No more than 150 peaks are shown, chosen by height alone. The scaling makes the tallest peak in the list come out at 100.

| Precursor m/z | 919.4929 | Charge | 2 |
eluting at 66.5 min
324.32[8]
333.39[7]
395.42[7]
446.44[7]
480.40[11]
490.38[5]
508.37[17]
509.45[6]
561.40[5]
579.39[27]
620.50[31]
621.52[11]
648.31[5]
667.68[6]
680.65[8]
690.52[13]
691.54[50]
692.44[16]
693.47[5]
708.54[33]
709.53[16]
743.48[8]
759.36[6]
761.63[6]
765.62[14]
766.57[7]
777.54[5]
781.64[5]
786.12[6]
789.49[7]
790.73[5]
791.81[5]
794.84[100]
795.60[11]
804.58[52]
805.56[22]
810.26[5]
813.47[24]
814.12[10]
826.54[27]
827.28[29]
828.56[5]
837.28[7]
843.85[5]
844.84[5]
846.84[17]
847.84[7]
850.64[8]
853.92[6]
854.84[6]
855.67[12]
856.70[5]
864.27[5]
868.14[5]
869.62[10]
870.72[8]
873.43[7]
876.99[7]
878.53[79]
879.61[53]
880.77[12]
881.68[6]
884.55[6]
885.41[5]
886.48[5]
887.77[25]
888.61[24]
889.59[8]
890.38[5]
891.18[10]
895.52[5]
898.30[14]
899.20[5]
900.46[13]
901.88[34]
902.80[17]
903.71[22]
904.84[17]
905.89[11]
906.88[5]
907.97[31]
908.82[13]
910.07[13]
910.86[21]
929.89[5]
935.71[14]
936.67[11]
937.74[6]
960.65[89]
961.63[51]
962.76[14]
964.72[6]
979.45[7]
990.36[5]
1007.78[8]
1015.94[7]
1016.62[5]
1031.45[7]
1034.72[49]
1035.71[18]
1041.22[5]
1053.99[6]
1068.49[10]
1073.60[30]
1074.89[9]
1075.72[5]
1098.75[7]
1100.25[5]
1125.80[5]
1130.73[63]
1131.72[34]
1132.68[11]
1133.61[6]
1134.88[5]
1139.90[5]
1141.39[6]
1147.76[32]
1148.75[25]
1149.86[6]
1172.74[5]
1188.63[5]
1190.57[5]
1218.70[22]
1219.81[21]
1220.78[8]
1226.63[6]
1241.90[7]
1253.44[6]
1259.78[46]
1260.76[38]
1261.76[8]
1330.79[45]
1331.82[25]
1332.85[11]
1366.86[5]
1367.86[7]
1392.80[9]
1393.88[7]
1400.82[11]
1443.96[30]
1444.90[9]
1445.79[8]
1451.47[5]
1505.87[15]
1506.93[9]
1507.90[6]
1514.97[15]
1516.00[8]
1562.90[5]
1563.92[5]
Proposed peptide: VSHALAEGLGVIAC(pam)IGEK, probability 90%
Molecular formula: C80H136N22O25S; Precursor error: -3.0 ppm; Bonds covered: 15 of 17; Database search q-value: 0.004; Protein: Triosephosphate isomerase (Tpi1, P17751); Position in protein: 114-131; Species: Mus musculus; Precursor neutral mass: 1836.971 Da; Residues the ladder does not order: V1-S2, E17-K18
Annotation: 324.32 (b3); 333.39 (y3); 395.42 (b4); 446.44 (y4); 480.40 (a5); 490.38 (b5-H2O); 508.37 (b5); 509.45 (b5 M+1); 561.40 (b6-H2O); 579.39 (b6); 620.50 (y5); 621.52 (y5 M+1); 690.52 (b7-H2O); 691.54 (y6); 692.44 (y6 M+1); 708.54 (b7); 709.53 (b7 M+1); 765.62 (b8); 766.57 (b8 M+1); 804.58 (y7); 805.56 (y7 M+1); 826.54 (y16²⁺); 850.64 (a9); 878.53 (b9); 879.61 (b9 M+1); 903.71 (y8); 910.86 (precursor-H2O²⁺); 935.71 (b10); 960.65 (y9); 961.63 (y9 M+1); 1016.62 (b11-H2O); 1034.72 (b11); 1035.71 (b11 M+1); 1073.60 (y10); 1130.73 (y11); 1131.72 (y11 M+1); 1147.76 (b12); 1148.75 (b12 M+1); 1218.70 (b13); 1219.81 (b13 M+1); 1259.78 (y12); 1260.76 (y12 M+1); 1330.79 (y13); 1331.82 (y13 M+1); 1392.80 (b14); 1393.88 (b14 M+1); 1443.96 (y14); 1444.90 (y14 M+1); 1505.87 (b15); 1506.93 (b15 M+1); 1514.97 (y15); 1516.00 (y15 M+1); 1562.90 (b16); 1563.92 (b16 M+1)

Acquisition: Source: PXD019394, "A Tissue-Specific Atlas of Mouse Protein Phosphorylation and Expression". The biological material was derived from Mus musculus. Part of a tissue atlas of mouse protein expression and phosphorylation across nine tissues. These runs hold brain protein expression profiled by GeLC-MS, with 12 gel slices, and testis phosphoproteome profiled by SCX fractionation and IMAC enrichment, with 12 fractions each injected twice. The sample: run type: fraction series; material: brain; extract: whole proteome, in-gel tryptic digest; fraction: 11. Digestion: trypsin. Which instrument and fragmentation? LTQ Orbitrap and CID. Low-resolution MS/MS; allow 0.5 m/z on fragment masses.